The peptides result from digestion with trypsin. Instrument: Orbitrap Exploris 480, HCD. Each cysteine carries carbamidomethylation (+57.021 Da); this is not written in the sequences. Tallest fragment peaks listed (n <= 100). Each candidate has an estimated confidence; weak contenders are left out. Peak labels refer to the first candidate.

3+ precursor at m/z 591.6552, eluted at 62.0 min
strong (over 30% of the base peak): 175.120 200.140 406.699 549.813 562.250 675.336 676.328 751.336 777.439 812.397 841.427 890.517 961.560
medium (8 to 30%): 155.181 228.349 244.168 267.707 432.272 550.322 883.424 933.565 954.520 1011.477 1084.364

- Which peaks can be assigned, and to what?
  y1 175.120
y4 562.250
y5 675.336
y6 812.397
y6^2 406.699
y7 883.424
b4 550.322
b7 777.439
b8 890.517
b9 961.560
b10^2 549.813
a9 933.565

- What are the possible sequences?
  {"VFFRAGVLAHLEEER": 0.99}

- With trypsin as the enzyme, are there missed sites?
  Missed cleavages: 1; C-terminal to R4.

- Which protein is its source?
  Myosin-9 (Myh9, Q8VDD5), residues 761 to 775.